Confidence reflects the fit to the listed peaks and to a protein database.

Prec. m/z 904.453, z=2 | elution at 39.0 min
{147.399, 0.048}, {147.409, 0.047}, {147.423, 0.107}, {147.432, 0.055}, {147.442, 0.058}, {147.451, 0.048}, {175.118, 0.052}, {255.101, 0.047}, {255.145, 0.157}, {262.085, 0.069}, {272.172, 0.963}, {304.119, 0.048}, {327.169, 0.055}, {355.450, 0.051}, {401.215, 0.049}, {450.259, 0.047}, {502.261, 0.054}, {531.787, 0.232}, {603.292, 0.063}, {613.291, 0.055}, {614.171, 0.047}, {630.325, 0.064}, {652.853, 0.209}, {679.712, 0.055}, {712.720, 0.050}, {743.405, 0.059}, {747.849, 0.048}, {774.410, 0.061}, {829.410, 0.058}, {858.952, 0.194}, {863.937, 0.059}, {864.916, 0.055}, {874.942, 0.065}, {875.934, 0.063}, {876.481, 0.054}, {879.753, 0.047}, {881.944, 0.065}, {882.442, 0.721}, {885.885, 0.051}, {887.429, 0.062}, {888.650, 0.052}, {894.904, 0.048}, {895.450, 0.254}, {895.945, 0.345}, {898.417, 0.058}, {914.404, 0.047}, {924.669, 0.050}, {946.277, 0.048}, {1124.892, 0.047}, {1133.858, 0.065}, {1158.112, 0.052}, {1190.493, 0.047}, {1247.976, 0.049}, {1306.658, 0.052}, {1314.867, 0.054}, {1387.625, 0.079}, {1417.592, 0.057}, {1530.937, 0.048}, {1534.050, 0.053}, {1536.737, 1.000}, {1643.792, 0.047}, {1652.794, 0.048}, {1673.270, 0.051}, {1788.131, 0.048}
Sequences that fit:
#1 TC[Carbamidomethyl]LELERYLQTEPR (99%)
Explained intensity: 51%; Stretches of unproven order: T1-C2, L3-E4, L5-E6, R7-Y8
Interpreted peaks:
m/z 175.118: y1
m/z 255.145: y2-NH3
m/z 262.085: b2
m/z 272.172: y2
m/z 401.215: y3
m/z 502.261: y4
m/z 531.787: y8^2
m/z 613.291: y5-NH3
m/z 630.325: y5
m/z 652.853: y10^2
m/z 743.405: y6
m/z 895.450: precursor-H2O^2
m/z 895.945: precursor-NH3^2
m/z 1306.658: b10
m/z 1536.737: b12

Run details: Acquired with HCD fragmentation. Material: synthetic peptides.